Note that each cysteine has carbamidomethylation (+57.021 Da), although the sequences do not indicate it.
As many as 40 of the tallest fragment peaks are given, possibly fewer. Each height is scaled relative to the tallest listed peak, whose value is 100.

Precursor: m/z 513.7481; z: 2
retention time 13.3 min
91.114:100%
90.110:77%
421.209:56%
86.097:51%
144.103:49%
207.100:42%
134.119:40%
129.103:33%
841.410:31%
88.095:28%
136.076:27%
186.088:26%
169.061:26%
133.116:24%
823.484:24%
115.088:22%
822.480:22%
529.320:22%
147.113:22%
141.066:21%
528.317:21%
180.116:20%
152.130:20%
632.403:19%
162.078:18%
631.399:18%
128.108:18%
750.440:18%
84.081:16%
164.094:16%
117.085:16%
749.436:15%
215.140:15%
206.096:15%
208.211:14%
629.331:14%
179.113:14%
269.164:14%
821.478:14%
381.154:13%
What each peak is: 421.209 [y(7)++], 129.103 [y(1)-H2O+], 841.410 [y(7)+], 136.076 [Y immonium], 186.088 [b(2)+], 169.061 [b(2)-NH3+], 147.113 [y(1)+], 84.081 [K-NH3 immonium], 629.331 [y(5)+]
Proposed sequence: ANPDGVYYK, very likely
Calculated monoisotopic mass: 1025.4818 Da
Precursor mass error: -0.2 ppm
Explained intensity: 24%
Order not shown by the fragments: A1-N2, P3-D4, G5-Y8

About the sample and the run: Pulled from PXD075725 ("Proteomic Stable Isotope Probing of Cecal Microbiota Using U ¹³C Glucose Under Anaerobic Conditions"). Conditions of this sample: organism: mouse cecal microbiota; treatment: 100% U-13C glucose labelling; medium: deoxygenated M9 medium with 0.3 g/L sodium thioglycolate; setting: anaerobic incubation. Digestion of the proteins employed trypsin. Instrument: Orbitrap Fusion Lumos, HCD.